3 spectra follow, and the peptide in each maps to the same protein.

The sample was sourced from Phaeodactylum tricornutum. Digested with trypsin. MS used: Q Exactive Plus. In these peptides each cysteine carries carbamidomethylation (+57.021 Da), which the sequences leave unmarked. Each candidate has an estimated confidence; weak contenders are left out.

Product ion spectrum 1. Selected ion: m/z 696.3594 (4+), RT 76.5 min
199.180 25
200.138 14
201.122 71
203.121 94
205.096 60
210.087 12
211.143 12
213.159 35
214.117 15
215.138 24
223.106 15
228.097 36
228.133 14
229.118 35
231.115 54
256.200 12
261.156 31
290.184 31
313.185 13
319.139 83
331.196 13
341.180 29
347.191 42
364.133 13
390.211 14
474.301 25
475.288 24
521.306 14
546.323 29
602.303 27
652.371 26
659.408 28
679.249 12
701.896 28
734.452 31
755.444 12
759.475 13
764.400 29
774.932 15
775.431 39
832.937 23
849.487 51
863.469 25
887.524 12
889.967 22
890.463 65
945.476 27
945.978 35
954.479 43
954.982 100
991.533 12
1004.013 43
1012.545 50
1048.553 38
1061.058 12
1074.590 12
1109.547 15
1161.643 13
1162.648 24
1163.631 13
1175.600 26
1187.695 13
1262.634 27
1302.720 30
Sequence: GFNVGTSLVEDDFVDTAKEVLAKAEK 0.99
Fragment ions: 319.139 b3 | 205.096 b2 | 1004.013 y18++ | 954.479 y17++ | 347.191 y3 | 945.978 y17-H2O++ iso1 | 1302.720 y12 | 546.323 y5 | 659.408 y6 | 945.476 y17-H2O++ | 475.288 y4 | 889.967 y16++ | 774.932 y14++ | 1187.695 y11 | 887.524 y8

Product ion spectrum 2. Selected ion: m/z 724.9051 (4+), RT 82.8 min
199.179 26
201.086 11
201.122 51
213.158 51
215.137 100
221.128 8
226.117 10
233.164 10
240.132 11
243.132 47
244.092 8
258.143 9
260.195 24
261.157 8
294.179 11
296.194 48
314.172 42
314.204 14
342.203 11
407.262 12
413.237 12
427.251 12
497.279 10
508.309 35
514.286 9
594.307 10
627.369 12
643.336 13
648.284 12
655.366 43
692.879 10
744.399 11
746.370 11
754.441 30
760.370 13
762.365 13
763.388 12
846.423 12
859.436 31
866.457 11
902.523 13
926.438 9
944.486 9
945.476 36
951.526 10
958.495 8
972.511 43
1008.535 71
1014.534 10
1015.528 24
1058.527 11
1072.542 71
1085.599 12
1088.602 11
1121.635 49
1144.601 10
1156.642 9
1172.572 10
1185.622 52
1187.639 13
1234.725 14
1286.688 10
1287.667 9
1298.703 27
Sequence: ITVLEALLDKCDKVIIGGGM(+15.99)VFTFLK 0.99
Fragment ions: 215.137 b2 | 1072.542 y10 | 1185.622 y11 | 296.194 b3-H2O | 655.366 y5 | 508.309 y4 | 754.441 y6 | 1298.703 y12 | 1015.528 y9 | 260.195 y2 | 314.204 b3 | 427.251 internal-LEAL | 413.237 internal-VLEA | 407.262 y3 | 627.369 b6 | 342.203 internal-VLE | 951.526 y9-CH4SO | 958.495 y8

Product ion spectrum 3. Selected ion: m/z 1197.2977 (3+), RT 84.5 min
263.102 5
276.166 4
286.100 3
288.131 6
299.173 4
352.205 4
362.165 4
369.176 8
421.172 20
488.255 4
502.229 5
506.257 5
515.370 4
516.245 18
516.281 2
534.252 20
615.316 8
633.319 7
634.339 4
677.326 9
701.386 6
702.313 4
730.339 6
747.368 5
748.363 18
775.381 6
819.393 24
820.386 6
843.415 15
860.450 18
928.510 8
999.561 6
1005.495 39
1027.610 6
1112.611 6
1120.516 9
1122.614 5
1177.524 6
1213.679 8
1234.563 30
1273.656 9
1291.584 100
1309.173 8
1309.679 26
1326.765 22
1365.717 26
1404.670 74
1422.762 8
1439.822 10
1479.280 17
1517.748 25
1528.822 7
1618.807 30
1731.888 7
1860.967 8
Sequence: GTFDLVNILADLSKDKGAITIIGGGDSVAATEQSGR 0.99
Fragment ions: 1291.584 y14 | 1404.670 y15 | 1005.495 y10 | 1234.563 y13 | 1618.807 y17 | 1365.717 y28++ | 1309.679 y27++ iso1 | 1517.748 y16 | 819.393 y8 | 534.252 b5 | 421.172 b4 | 748.363 y7 | 860.450 b8 | 516.245 b5-H2O | 1479.280 y30++ | 843.415 b8-NH3 | 1120.516 y11 | 677.326 y6 | 1273.656 y26++ | 1309.173 y27++ | 615.316 b6-H2O | 633.319 b6 | 1528.822 y31++ | 1731.888 y18 | 288.131 b3-H2O | 730.339 b7-NH3 | 506.257 a5 | 747.368 b7 | 263.102 internal-FD

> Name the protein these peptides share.
Phosphoglycerate kinase (PGK1, Q9M7P7).

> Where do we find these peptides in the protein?
ITVLEALLDKCDKVIIGGGMVFTFLK (246-271), GFNVGTSLVEDDFVDTAKEVLAKAEK (274-299), GTFDLVNILADLSKDKGAITIIGGGDSVAATEQSGR (374-409).

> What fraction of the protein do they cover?
Coverage: 88 of 441 residues, 20%.